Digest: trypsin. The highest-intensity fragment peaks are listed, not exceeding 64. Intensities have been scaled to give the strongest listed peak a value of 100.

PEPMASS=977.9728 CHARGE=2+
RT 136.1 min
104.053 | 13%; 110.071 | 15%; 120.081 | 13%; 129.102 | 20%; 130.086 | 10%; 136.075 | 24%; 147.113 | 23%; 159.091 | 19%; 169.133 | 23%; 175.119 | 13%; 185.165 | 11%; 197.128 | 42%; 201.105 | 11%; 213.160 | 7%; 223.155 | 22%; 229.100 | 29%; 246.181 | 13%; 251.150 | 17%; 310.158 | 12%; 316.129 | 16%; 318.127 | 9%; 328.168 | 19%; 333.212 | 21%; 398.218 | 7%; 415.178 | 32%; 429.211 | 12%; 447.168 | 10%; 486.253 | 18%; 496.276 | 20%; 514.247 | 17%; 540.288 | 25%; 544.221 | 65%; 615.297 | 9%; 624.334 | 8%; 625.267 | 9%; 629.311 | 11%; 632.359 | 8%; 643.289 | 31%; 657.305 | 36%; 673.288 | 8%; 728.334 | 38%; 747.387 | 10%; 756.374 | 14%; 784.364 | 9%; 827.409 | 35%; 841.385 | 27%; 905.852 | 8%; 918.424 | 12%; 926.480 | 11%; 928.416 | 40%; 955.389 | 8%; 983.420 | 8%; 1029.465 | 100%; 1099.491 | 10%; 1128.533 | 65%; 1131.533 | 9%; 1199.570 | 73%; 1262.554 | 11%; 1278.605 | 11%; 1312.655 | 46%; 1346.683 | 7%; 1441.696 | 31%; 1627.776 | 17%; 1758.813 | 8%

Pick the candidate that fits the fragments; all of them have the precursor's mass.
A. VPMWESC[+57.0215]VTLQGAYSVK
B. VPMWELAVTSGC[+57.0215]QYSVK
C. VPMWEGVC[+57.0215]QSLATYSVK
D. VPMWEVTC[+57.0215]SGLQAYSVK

Best fit: B

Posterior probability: 99%
Fragment matches: imm(M) 104.053, y1-H2O 129.102, y1-NH3 130.086, imm(Y) 136.075, y1 147.113, imm(W) 159.091, a2 169.133, b2 197.128, int. PM-CO 201.105, int. PM 229.100, y2 246.181, b3-H2O 310.158, int. WE 316.129, int. MW 318.127, b3 328.168, y3 333.212, int. PMW 415.178, int. WEL 429.211, int. MWE 447.168, a4 486.253, y4 496.276, b4 514.247, int. PMWE 544.221, a5 615.297, y5 624.334, b5 643.289, int. PMWEL 657.305, b6 756.374, y6 784.364, b7 827.409, y7 841.385, b8 926.480, y8 928.416, y9 1029.465, y10 1128.533, y11 1199.570, y12 1312.655, y13 1441.696, y14 1627.776, y15 1758.813